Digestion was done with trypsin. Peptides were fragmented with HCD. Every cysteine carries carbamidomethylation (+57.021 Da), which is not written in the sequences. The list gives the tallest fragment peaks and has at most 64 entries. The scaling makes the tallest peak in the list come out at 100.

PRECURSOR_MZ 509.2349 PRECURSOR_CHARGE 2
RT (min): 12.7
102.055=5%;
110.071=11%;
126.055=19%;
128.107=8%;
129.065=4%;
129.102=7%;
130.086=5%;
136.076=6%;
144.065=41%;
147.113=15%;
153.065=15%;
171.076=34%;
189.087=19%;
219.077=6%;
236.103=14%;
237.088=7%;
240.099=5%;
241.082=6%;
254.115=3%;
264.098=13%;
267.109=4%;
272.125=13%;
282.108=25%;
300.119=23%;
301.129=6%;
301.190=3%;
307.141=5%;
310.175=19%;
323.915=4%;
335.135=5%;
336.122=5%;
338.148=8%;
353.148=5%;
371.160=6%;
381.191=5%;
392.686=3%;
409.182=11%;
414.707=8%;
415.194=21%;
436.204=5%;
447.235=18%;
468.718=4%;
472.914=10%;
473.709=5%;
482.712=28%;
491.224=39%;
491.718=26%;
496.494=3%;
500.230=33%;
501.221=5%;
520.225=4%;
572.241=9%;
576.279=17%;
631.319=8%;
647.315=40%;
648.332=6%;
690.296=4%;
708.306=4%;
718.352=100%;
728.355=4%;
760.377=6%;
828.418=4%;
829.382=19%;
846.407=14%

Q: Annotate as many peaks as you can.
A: imm. E 102.055 | imm. H 110.071 | y1-H2O 129.102 | y1-NH3 130.086 | imm. Y 136.076 | a1 144.065 | y1 147.113 | int(EH) 267.109 | a2 272.125 | b2-H2O 282.108 | b2 300.119 | int(HY) 301.129 | y2 310.175 | int(AEH) 338.148 | b3-H2O 353.148 | b3 371.160 | int(AAEH) 409.182 | y7-H2O++ 414.707 | y7-NH3++ 415.194 | y3 447.235 | precursor-H2O++ 500.230 | y4 576.279 | y5 647.315 | y6 718.352 | y7-NH3 829.382 | y7 846.407

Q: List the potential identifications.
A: (ac)-EQAAEHYK
Estimated probability: 99%
Alternative assignments: none close

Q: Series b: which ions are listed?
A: b2 and b3.

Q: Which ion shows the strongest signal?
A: m/z 718.352 is due to y6, that is, the last 6 residues (AAEHYK), charge 1+.

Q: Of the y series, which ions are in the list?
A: y1, y2, y3, y4, y5, y6 and y7.